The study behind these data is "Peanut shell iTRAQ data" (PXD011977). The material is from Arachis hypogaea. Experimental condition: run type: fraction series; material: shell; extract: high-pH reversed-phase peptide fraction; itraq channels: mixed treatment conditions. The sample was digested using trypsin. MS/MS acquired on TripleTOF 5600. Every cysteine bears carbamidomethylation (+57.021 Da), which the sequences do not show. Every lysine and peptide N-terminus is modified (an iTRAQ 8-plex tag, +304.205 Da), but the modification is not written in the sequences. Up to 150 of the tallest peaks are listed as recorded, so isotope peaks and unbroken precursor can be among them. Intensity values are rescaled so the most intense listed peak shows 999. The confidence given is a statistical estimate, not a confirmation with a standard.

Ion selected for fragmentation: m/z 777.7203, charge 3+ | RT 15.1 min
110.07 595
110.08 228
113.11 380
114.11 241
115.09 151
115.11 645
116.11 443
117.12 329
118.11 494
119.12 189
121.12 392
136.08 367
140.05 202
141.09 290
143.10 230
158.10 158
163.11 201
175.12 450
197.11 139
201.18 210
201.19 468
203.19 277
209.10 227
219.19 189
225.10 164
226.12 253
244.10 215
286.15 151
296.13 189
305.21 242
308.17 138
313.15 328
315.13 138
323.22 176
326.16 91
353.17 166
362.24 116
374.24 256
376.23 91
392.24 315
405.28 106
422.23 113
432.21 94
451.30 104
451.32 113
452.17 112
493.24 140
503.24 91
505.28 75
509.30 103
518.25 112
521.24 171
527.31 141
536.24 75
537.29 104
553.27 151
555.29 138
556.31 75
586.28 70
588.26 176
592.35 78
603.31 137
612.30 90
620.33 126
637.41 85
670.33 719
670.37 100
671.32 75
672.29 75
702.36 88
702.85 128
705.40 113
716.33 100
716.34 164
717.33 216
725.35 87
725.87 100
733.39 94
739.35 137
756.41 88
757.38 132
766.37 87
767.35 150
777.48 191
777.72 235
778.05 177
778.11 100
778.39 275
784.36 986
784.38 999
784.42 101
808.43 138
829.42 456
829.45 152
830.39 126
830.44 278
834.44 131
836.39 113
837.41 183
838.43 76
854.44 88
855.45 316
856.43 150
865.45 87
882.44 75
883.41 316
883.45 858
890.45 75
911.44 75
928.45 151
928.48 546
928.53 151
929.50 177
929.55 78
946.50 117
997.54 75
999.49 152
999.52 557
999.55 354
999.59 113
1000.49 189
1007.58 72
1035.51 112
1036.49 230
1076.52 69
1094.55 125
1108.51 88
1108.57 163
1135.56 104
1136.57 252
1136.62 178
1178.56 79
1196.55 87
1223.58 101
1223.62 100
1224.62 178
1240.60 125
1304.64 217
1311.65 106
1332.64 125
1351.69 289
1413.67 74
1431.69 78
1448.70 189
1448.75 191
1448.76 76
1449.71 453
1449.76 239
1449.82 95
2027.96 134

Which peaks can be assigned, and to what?
Imm-H 110.07
reporter ion 113.11
reporter ion 114.11
reporter ion 115.11
reporter ion 116.11
reporter ion 117.12
reporter ion 118.11
reporter ion 119.12
reporter ion 121.12
Imm-Y 136.08
y1-NH3 158.10
y1 175.12
y2-NH3 286.15
whole tag 305.21
internal-PQS 313.15
b1 392.24
a2 527.31
y4 553.27
y10-H2O²⁺ 603.31
b3 670.33
b10²⁺ 702.36
y5 716.34
b4-H2O 766.37
b4-NH3 767.35
b4 784.38
b12²⁺ 808.43
y6 829.42
b5-H2O 865.45
b5 883.45
y7 928.48
y8 999.52
b7 1108.57
y9 1136.57
b8-NH3 1178.56
y10 1223.62
b9 1332.64
y11 1351.69
y12-NH3 1431.69
y12 1448.75
y12 13C 1449.76

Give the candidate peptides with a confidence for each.
SYDNVPQSHAVLYYSQR, probability 99%

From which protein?
NADH:flavin oxidoreductase/NADH oxidase N-terminal domain-containing protein (Ahy_A06g030606, A0A445CWS4), residues 34 to 50 (not unique: other genes encoding it, 1).